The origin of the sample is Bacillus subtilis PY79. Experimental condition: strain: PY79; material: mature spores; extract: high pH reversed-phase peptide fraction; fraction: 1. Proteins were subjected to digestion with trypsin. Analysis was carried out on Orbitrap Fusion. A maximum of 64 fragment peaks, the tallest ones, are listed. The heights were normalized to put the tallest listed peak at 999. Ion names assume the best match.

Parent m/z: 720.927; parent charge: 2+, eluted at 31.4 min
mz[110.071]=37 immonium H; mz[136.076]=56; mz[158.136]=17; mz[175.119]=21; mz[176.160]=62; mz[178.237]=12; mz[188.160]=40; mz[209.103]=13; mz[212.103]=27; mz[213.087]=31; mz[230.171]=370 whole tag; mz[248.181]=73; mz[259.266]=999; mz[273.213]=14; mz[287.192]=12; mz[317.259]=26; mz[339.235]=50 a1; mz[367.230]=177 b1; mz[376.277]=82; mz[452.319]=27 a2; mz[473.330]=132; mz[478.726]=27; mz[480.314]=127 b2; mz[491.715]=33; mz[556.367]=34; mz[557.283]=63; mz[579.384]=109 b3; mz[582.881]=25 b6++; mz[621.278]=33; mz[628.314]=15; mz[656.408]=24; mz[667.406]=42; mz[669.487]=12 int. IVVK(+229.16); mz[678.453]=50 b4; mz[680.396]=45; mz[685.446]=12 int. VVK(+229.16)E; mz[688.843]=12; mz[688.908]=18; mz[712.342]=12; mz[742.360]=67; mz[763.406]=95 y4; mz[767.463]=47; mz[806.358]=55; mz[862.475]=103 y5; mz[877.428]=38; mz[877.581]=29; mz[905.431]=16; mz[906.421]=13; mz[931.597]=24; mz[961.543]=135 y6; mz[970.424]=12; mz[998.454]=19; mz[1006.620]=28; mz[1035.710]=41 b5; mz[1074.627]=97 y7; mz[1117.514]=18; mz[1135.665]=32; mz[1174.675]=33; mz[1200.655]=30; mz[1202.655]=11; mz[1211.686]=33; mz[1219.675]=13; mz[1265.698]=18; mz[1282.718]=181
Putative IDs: {"(+229.16)-HIVVK(+229.16)EEE": "99%"}
Chemical formula: C59[13C]8H111N13[15N]2O19; Calculated monoisotopic mass: 1439.8390 Da; Matched intensity: 35%; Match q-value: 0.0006; Source protein: Small ribosomal subunit protein bS6 (rpsF, P21468); Protein's organism: Bacillus subtilis; Order not shown by the fragments: none